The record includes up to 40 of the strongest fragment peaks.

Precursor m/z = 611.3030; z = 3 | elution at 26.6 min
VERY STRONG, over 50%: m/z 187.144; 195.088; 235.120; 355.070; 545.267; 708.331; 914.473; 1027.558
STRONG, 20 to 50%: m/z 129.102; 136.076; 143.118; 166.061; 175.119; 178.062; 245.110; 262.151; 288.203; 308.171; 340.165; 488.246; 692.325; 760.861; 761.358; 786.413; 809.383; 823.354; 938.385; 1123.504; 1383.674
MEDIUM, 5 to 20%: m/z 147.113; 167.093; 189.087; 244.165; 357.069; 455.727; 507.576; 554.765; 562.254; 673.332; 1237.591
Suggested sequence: TLPHFIK[Carbamidomethyl]DDYGPESR
Confidence: strong, 90%
Competing matches: none in contention
Modifications: carbamidomethylation on K7; Molecular formula: C82H122N22O26; Precursor error: -1.6 ppm; Matched intensity: 47%; Backbone bonds with an ion: 11 of 14; From protein: DNA-directed RNA polymerase II subunit RPB1 (POLR2A, P24928); Position in protein: 806-820; Taxon: Homo sapiens; Measured neutral mass: 1830.887 Da; Order taken from the database: T1-L2, F5-I6, P12-E13
Fragment matches:
  175.119 y1
  262.151 y2
  488.246 y4
  545.267 y5
  708.331 y6
  823.354 y7
  938.385 y8
  1123.504 y9
  562.254 y9²⁺
  692.325 y11²⁺
  760.861 y12²⁺
  507.576 y12³⁺
  809.383 y13²⁺
  187.144 a2
  235.120 int PH
  136.076 Imm-Y
  761.358 y12²⁺ iso1

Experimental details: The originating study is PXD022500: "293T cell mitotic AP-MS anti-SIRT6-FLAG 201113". The sample was sourced from Homo sapiens. Experimental condition: strain: HEK293T; material: cells; treatment: paclitaxel (mitotic arrest); time: mitosis; medium: DMEM with 10% fetal bovine serum; extract: anti-FLAG immunoprecipitation, in-gel digest. Digestion of the proteins employed trypsin. Instrument: Q Exactive HF (fragmentation by HCD).